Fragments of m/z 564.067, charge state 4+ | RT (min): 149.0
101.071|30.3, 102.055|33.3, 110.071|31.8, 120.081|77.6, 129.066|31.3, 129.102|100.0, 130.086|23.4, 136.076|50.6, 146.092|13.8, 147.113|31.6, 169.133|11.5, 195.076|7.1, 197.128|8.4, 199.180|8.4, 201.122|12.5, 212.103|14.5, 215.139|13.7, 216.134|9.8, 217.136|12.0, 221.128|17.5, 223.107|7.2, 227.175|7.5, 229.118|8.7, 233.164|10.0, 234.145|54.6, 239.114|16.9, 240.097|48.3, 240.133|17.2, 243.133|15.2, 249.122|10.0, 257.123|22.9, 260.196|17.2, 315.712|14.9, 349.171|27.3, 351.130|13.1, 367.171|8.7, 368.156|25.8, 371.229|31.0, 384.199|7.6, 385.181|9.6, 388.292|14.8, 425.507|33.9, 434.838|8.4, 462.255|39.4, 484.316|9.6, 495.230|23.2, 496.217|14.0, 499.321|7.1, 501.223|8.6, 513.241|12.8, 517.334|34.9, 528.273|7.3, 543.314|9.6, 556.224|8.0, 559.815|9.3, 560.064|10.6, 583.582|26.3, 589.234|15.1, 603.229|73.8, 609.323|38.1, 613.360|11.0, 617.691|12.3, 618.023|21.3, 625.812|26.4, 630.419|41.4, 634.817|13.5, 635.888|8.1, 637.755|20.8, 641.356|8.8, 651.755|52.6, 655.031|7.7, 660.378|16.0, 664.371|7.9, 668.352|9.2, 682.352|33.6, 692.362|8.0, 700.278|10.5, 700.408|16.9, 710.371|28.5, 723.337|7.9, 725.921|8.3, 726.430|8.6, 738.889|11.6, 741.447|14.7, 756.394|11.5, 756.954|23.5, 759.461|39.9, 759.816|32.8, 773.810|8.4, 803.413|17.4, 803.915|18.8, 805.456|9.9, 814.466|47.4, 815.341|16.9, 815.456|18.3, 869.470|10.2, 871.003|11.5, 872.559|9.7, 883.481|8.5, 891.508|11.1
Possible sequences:
#1 QQQQLDLERELLELEKIK (99%)
Modified residues: none; Molecular formula: C98H169N27O33; Calculated mass: 2252.2376 Da; Cleavages seen: 14 of 17; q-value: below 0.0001; Protein: Protein piccolo (PCLO, Q9Y6V0); Neutral mass: 2252.239 Da
Fragment matches: 101.071 = a1, 102.055 = immonium E, 129.102 = y1-H2O, 130.086 = y1-NH3, 147.113 = y1, 239.114 = b2-H2O, 240.097 = b2-NH3, 257.123 = b2, 260.196 = y2, 315.712 = y5(2+), 367.171 = b3-H2O, 368.156 = b3-NH3, 371.229 = y6-H2O(2+), 385.181 = b3, 388.292 = y3, 484.316 = y8-H2O(2+), 495.230 = b4-H2O, 496.217 = b4-NH3, 499.321 = y4-H2O, 513.241 = b4, 517.334 = y4, 543.314 = y13(3+), 559.815 = precursor-NH3(4+), 560.064 = precursor-NH3(4+) 13C, 625.812 = b10-H2O(2+), 630.419 = y5, 634.817 = b10(2+), 635.888 = y10(2+), 682.352 = b11-H2O(2+), 700.408 = y11(2+), 723.337 = b6-H2O, 738.889 = b12-H2O(2+), 741.447 = y6-H2O, 756.954 = y12(2+), 759.461 = y6, 803.413 = b13-H2O(2+), 803.915 = b13-NH3(2+), 805.456 = y13-H2O(2+), 814.466 = y13(2+), 871.003 = y14(2+)

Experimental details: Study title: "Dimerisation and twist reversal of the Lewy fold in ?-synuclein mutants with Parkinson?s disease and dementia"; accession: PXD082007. The sample originates from Homo sapiens. Recorded for this sample: material: brain; extract: sarkosyl-insoluble fraction; clinical group: Parkinson's disease; method: label-free LC-MS/MS, Q Exactive Plus. The peptides come from proteins digested with trypsin. The fragmentation method was HCD.